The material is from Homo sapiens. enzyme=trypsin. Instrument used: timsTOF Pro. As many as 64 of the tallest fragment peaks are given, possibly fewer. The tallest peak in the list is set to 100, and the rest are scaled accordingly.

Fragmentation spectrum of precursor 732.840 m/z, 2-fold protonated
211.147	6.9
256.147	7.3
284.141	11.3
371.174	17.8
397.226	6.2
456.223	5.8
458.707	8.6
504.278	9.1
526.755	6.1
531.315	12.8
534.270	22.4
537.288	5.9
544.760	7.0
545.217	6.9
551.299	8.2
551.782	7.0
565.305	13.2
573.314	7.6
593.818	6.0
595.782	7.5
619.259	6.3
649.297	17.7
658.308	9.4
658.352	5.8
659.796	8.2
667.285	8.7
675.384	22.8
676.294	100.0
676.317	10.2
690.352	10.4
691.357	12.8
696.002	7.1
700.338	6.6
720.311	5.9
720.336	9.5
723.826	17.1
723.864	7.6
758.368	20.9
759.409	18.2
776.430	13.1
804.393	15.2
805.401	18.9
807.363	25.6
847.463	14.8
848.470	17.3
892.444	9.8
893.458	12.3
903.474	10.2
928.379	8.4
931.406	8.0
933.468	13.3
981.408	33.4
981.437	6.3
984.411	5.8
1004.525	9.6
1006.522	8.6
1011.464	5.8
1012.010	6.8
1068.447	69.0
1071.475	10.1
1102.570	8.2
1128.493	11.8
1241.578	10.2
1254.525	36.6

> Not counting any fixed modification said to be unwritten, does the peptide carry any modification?
Yes (propionamide on C5).

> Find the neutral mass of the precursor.
1463.665 Da, which is the difference m/z − 1.00728 multiplied by 2.

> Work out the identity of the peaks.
{"211.147": "b2", "256.147": "int. PW-CO", "284.141": "int. PW", "371.174": "int. PWS", "397.226": "b3", "534.270": "y4", "545.217": "int. PWSC[+71.0371]", "619.259": "y10-NH3^2+", "649.297": "y5", "658.308": "b5", "667.285": "y11-H2O^2+", "676.294": "y11^2+", "720.336": "y6", "723.826": "precursor-H2O^2+", "807.363": "y7", "931.406": "b8", "981.408": "y8", "1068.447": "y9", "1254.525": "y10"}

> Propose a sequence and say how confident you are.
LPWSC[+71.0371]SADEVMR
Match confidence: 0.99
Not ruled out: none found

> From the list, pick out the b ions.
b2, b3, b5 and b8.

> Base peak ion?
m/z 676.294 corresponds to y11^2+, i.e. the last 11 residues (PWSCSADEVMR), charge 2+.

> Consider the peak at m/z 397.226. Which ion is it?
The ion at m/z 397.226 is b3, corresponding to the first 3 residues (LPW), charge 1+.